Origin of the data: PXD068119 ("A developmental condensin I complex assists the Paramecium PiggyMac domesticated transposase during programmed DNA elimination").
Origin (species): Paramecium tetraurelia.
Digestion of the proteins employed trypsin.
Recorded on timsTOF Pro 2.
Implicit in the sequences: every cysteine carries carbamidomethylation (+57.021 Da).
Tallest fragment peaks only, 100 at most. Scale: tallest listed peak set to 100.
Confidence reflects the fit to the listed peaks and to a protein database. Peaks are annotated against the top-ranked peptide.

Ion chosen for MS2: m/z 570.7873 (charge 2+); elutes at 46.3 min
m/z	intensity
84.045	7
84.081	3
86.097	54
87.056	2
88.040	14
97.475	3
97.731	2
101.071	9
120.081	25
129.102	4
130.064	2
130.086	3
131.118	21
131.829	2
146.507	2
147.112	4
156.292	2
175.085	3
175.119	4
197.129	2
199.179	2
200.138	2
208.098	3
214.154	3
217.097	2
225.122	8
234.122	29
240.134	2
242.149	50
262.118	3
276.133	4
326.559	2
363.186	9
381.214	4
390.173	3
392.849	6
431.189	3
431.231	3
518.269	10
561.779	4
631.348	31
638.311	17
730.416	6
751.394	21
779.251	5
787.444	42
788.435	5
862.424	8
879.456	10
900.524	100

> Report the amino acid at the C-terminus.
Lysine, K.

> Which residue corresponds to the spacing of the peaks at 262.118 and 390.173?
Subtraction gives 128.055, which matches the residue mass of glutamine (Q) (128.059).

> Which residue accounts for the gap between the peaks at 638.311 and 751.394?
Gap 113.083: leucine or isoleucine (L/I), residue mass 113.084.

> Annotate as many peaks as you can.
147.112: y1 +K
363.186: y3 +SE
638.311: y5 +FQ
751.394: y6 +I
879.456: y7 +Q
262.118: b2 +NF
390.173: b3 +Q
129.102: y1-H2O
130.086: y1-NH3
862.424: y7-NH3
87.056: a1
234.122: a2
561.779: parent-H2O(2+)
84.045: imm(E-H2O)
84.081: imm(K-NH3)
86.097: imm(L/I)
101.071: imm(Q)
120.081: imm(F)

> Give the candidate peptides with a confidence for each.
1) NFQIFQSEK - almost certain, 98%

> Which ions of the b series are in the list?
b2 and b3.

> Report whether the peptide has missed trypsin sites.
The peptide contains none.